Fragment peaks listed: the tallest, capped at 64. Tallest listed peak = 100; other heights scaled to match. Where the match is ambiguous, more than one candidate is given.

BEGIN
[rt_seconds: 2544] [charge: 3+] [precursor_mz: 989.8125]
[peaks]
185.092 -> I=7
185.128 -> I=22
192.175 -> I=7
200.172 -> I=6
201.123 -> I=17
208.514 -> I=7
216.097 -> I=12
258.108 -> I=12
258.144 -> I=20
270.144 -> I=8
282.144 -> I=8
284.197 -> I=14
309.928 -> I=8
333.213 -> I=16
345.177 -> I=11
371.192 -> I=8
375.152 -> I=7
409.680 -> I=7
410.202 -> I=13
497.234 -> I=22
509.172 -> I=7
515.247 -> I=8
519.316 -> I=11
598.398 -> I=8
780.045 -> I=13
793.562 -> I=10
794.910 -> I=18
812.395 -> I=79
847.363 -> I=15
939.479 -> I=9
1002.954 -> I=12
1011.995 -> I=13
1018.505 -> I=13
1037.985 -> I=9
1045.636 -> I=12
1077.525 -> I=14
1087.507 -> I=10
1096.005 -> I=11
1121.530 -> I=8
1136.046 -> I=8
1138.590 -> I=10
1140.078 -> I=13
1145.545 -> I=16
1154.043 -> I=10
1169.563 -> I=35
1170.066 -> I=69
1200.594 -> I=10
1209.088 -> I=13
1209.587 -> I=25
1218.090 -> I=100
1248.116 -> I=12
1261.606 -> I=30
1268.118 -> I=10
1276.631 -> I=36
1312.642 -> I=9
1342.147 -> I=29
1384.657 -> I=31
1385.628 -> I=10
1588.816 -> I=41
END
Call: SIGSTSPPSMSEFAPTDDDGRSIISVSVK (prob. 0.90)
Calculated mass: 2966.4179 Da
Error: -0.7 ppm
Share of listed intensity explained: 46%
Backbone bonds with an ion: 12 of 28
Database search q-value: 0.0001
Protein match: Peroxisomal biogenesis factor 3-like protein (CTHT_0023210, G0S4R0)
Protein's organism: Chaetomium thermophilum
Stretches of unproven order: S1-I2, P8-S9, S11-A14, P15-D19, G20-I24, S25-V26, S27-K29
Peak labels:
mz,ion
201.123,b2
258.144,b3
270.144,int. APT
282.144,int. SPP
333.213,y3
345.177,b4
515.247,b6-H2O
519.316,y5
794.910,y15++
1011.995,y19++
1045.636,y10
1077.525,y20++
1169.563,y22++
1170.066,y22++ 13C
1209.088,y23-H2O++
1209.587,y23-NH3++
1218.090,y23++
1261.606,y24++
1588.816,y15

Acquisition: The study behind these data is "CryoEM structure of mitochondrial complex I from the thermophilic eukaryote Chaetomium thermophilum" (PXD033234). The sample was taken from Thermochaetoides thermophila. Protein digestion was performed with trypsin. These are HCD spectra acquired on Orbitrap Fusion Lumos.